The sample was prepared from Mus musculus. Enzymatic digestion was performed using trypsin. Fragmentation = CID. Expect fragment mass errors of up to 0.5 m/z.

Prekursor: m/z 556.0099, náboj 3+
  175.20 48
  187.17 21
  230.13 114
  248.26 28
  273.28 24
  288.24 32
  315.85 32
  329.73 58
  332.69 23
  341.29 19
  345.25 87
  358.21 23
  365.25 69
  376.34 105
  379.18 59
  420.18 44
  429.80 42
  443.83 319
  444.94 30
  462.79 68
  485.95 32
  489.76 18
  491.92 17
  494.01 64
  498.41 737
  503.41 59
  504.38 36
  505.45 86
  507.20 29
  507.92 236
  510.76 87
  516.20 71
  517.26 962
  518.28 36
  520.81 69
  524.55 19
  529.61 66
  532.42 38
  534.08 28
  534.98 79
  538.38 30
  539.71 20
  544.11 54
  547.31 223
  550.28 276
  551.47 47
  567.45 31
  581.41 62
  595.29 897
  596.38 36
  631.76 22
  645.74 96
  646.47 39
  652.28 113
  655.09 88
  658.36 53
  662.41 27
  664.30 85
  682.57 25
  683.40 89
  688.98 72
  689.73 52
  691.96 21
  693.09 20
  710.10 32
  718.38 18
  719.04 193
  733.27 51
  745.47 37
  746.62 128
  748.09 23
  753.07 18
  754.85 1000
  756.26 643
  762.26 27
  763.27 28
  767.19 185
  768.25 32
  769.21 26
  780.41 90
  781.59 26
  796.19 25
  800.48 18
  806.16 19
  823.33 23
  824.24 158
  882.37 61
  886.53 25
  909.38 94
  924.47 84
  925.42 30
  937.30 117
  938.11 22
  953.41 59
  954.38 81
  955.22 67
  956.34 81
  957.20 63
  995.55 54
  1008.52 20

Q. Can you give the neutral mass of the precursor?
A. Using (m/z − 1.00728) × 3, the mass is 1665.008 Da.

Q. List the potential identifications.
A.
1) [TMT6plex]-AK[TMT6plex]VEQFEK[TMT6plex] | high, 99%

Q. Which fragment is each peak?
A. 443.83 (b4^2) | 550.28 (precursor-H2O^3) | 507.92 (b5^2) | 652.28 (y3) | 376.34 (y1) | 645.74 (b7^2) | 909.38 (y5) | 780.41 (y4) | 683.40 (y7^2) | 658.36 (b2) | 781.59 (y4 M+1) | 886.53 (b4) | 1008.52 (y6)